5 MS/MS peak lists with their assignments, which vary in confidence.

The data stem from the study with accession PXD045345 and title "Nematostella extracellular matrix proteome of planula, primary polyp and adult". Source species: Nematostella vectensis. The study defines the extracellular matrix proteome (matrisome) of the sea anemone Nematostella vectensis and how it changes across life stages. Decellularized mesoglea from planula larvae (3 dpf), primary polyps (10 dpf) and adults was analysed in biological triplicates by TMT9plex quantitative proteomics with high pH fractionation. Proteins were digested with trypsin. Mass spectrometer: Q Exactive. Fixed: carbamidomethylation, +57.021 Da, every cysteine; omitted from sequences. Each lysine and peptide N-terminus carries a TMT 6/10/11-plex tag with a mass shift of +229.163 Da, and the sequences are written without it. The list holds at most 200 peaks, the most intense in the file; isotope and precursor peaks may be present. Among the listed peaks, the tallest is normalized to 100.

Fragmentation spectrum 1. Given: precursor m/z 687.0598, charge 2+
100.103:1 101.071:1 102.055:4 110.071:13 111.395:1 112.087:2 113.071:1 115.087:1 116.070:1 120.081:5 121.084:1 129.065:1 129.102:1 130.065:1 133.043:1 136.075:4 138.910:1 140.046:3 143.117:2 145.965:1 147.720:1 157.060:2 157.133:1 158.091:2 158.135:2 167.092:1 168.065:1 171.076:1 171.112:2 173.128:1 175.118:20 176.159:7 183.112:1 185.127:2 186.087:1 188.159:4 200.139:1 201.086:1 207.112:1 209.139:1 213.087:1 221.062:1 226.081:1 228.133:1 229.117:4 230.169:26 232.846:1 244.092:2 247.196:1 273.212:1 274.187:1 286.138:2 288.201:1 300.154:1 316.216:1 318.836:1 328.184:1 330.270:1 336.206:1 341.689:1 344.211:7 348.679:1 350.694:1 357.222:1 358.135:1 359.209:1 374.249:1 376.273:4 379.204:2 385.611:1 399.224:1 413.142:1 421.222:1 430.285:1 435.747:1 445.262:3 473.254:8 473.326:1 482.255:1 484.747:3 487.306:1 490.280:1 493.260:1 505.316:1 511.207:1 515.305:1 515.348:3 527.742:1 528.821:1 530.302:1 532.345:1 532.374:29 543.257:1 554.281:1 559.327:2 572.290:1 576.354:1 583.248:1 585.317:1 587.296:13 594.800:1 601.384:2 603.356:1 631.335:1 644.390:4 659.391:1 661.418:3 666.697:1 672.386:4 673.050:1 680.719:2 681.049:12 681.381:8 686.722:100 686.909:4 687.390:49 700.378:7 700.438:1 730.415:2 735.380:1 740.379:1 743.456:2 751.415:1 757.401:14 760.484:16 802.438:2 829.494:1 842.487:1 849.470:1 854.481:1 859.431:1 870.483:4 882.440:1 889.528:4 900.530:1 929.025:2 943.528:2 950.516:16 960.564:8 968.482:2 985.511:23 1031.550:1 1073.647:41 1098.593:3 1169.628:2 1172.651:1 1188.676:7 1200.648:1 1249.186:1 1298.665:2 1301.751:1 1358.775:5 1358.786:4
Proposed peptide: no peptide assigned
Precursor neutral mass: 1372.105 Da

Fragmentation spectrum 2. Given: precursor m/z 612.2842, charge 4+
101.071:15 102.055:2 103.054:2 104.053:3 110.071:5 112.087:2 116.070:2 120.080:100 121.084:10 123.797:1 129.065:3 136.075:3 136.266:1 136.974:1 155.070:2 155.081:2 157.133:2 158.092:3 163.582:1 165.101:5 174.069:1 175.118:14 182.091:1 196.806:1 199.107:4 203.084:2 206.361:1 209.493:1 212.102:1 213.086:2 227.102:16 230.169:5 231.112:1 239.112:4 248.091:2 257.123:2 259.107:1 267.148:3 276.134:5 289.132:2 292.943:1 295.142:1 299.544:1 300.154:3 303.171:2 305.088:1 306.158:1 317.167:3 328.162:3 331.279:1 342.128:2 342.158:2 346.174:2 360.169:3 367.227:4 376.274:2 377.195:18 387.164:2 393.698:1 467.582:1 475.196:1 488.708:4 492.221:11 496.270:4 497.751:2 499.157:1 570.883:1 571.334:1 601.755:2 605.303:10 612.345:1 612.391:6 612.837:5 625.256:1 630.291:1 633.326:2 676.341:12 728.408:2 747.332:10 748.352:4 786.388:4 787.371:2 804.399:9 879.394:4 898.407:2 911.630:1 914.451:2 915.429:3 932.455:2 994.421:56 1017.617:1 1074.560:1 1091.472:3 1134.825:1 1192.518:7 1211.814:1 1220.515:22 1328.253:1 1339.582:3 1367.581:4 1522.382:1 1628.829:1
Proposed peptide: HEHDMDPEFFQQALDAMR
Match confidence: 99%
Theoretical neutral mass: 2445.1045 Da
Precursor neutral mass: 2445.108 Da
Peak assignments: immonium Q at 101.071, immonium E at 102.055, immonium M at 104.053, immonium H at 110.071, immonium R-NH3 at 112.087, immonium F at 120.080, immonium F 13C at 121.084, y(1)-NH3 at 158.092, y(1) at 175.118, int PE-CO at 199.107, int AM at 203.084, int DP at 213.086, int PE at 227.102, tag ion at 230.169, int QQ at 257.123, int FF-CO at 267.148, int FQ at 276.134, y(2)-NH3 at 289.132, int FF at 295.142, int ALD at 300.154, y(2) at 306.158, b(3)^2 at 317.167, int QQA at 328.162, int DPE at 342.128, y(3)-NH3 at 360.169, b(1) at 367.227, y(3) at 377.195, y(7)-H2O^2 at 393.698, y(4)-NH3 at 475.196, b(6)-H2O^2 at 488.708, y(4) at 492.221, b(2) at 496.270, int HDMD at 499.157, b(8)-H2O^2 at 601.755, y(5) at 605.303, b(3) at 633.326, y(6) at 676.341, b(4) at 748.352, y(7)-H2O at 786.388, y(7)-NH3 at 787.371, y(7) at 804.399, b(5) at 879.394, y(8)-H2O at 914.451, y(8)-NH3 at 915.429, y(8) at 932.455, b(6) at 994.421, b(7) at 1091.472, a(8) at 1192.518, b(8) at 1220.515, a(9) at 1339.582, b(9) at 1367.581

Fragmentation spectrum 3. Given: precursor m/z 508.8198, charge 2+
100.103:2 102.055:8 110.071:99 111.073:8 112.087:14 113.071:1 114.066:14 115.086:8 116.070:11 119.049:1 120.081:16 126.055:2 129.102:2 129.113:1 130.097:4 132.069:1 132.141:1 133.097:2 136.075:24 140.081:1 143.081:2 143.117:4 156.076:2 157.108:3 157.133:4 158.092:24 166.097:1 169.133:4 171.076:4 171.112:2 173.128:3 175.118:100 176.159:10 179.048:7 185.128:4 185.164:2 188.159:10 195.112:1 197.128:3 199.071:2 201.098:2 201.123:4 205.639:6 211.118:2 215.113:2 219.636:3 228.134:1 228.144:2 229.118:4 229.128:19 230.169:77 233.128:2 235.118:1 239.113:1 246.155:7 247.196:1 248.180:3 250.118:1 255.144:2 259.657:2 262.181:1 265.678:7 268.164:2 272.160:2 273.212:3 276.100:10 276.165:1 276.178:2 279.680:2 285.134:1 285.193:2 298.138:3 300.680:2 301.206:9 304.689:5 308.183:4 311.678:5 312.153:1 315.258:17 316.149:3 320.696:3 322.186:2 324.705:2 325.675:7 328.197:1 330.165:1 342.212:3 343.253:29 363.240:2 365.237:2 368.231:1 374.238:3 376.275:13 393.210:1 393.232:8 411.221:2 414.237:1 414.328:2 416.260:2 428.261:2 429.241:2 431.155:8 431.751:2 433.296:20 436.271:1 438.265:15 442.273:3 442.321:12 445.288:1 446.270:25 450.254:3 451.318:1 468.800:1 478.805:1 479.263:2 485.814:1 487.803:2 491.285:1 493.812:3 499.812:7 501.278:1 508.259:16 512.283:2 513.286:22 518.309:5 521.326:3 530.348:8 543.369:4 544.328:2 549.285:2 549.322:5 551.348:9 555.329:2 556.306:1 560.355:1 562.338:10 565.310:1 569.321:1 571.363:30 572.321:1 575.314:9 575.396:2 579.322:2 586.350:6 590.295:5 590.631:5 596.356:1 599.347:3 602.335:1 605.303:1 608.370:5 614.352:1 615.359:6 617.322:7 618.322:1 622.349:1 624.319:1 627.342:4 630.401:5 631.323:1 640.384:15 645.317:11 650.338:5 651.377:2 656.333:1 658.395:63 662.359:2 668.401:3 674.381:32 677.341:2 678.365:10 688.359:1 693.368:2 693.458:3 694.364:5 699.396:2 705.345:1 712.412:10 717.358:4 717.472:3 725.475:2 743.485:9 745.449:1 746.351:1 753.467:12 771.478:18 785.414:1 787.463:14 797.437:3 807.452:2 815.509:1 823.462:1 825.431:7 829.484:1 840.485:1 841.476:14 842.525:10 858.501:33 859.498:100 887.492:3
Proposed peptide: IVESIAR
Match confidence: 85%
Alternatives: another sequence or form - 15%
Theoretical neutral mass: 1015.6229 Da
Precursor neutral mass: 1015.625 Da
Peak assignments: immonium E at 102.055, immonium R-NH3 at 112.087, immonium R at 129.113, y(1)-H2O at 157.108, y(1)-NH3 at 158.092, y(1) at 175.118, y(2)-H2O at 228.144, y(2)-NH3 at 229.128, tag ion at 230.169, y(2) at 246.155, int SIA at 272.160, int VES-H2O at 298.138, int ESI-H2O at 312.153, a(1) at 315.258, int VES at 316.149, int ESI at 330.165, y(3)-NH3 at 342.212, b(1) at 343.253, a(2) at 414.328, y(4)-H2O at 428.261, y(4)-NH3 at 429.241, b(2) at 442.321, y(4) at 446.270, parent-H2O^2 at 499.812, a(3) at 543.369, b(3) at 571.363, y(5) at 575.314, a(4) at 630.401, b(4)-H2O at 640.384, b(4) at 658.395, y(6) at 674.381, a(5) at 743.485, b(5)-H2O at 753.467, b(5) at 771.478

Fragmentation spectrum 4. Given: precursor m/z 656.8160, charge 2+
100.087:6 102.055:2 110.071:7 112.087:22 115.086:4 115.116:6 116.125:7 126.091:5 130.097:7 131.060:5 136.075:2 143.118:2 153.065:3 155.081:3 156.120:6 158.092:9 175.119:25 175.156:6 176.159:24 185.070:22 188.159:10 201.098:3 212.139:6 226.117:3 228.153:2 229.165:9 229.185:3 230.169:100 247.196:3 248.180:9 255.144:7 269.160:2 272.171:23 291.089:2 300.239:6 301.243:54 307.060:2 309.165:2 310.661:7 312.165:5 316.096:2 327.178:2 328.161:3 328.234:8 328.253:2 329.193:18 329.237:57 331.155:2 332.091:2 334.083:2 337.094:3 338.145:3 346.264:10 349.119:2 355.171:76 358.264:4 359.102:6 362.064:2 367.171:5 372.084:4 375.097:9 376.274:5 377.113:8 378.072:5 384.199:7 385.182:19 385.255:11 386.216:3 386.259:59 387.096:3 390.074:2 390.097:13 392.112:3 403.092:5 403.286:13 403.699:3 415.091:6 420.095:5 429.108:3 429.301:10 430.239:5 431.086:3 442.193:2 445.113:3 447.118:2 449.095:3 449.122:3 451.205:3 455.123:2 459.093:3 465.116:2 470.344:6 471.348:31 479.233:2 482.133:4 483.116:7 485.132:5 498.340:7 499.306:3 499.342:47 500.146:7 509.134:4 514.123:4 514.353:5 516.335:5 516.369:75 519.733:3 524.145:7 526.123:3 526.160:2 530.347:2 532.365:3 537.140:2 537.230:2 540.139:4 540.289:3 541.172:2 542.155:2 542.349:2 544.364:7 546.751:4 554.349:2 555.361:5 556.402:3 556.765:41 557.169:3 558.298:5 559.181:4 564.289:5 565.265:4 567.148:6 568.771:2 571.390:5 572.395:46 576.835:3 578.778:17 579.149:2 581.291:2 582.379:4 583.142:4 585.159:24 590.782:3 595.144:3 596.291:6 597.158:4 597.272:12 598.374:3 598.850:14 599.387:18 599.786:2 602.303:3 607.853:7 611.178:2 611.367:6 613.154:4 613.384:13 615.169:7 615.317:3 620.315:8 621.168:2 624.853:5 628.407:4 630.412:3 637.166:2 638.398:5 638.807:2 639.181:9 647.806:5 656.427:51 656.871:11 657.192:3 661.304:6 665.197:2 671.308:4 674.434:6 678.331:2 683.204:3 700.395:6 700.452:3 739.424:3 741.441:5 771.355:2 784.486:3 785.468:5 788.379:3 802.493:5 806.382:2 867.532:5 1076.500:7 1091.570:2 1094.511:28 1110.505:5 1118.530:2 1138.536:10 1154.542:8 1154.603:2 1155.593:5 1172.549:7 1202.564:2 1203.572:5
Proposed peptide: none found
Precursor neutral mass: 1311.617 Da

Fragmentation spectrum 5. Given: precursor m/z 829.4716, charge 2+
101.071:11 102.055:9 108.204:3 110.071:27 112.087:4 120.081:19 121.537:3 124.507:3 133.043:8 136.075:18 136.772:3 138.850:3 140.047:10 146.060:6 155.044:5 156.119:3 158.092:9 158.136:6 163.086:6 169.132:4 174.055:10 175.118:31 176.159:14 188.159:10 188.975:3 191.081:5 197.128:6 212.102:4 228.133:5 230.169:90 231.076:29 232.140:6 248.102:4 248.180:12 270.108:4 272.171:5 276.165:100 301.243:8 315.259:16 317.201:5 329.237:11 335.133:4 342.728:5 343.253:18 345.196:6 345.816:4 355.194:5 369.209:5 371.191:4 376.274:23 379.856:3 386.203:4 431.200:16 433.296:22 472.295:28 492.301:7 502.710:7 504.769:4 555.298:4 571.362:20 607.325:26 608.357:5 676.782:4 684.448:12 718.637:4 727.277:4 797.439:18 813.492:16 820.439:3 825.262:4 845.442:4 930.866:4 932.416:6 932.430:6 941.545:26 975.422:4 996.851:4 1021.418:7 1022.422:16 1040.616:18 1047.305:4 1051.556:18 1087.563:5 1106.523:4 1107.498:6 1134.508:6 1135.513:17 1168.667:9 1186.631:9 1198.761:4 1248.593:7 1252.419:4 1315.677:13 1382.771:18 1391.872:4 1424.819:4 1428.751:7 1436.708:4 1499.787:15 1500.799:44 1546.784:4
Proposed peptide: LEVLEQVQVDTR
Match confidence: 99%
Theoretical neutral mass: 1656.9249 Da
Precursor neutral mass: 1656.929 Da
Peak assignments: immonium Q at 101.071, immonium E at 102.055, immonium R-NH3 at 112.087, y(1)-NH3 at 158.092, y(1) at 175.118, tag ion at 230.169, y(2) at 276.165, a(1) at 315.259, b(1) at 343.253, int LEQ at 371.191, b(2) at 472.295, b(3) at 571.362, b(4) at 684.448, b(5) at 813.492, y(7) at 845.442, b(6) at 941.545, b(7) at 1040.616, y(9) at 1087.563, b(8) at 1168.667, y(10) at 1186.631, y(11) at 1315.677, b(10) at 1382.771